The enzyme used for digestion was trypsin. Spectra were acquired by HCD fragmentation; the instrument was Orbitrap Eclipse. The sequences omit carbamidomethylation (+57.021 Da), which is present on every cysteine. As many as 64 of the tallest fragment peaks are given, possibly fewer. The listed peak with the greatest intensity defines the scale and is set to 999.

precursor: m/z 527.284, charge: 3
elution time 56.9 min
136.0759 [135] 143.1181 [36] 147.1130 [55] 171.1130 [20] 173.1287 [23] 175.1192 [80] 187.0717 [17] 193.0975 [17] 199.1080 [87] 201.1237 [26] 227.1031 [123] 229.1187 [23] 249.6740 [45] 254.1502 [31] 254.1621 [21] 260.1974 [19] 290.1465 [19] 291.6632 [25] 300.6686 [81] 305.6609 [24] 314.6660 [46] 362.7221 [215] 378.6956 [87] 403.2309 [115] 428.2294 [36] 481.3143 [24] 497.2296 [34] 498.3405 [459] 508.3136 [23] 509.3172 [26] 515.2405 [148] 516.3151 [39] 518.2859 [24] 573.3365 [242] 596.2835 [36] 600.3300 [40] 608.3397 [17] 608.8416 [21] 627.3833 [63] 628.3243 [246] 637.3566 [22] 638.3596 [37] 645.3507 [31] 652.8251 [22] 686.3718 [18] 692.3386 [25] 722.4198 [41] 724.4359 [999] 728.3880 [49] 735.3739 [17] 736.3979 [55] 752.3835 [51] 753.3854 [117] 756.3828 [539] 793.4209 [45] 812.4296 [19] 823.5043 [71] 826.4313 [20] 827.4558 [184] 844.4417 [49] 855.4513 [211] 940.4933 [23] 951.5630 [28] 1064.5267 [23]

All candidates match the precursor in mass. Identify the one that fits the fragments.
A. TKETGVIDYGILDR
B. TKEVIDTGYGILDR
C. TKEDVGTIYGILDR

The answer is TKEVIDTGYGILDR, option B. b and y ions matched: 8 for A, 10 for B and 8 for C.

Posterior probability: 99%
Annotation: 136.0759 (Y immonium), 175.1192 (y1), 290.1465 (y2), 403.2309 (y3), 516.3151 (y4), 573.3365 (y5), 686.3718 (b6), 736.3979 (y6), 793.4209 (y7), 826.4313 (b8-H2O), 844.4417 (b8), 1064.5267 (b10)
Looks chimeric with: RPCTIQVPEPILR, 3+, precursor 526.97. Ions: 254.1621 (b2), 498.3405 (y4), 515.2405 (b4), 627.3833 (y5), 628.3243 (b5), 724.4359 (y6), 756.3828 (b6), 823.5043 (y7), 855.4513 (b7), 951.5630 (y8)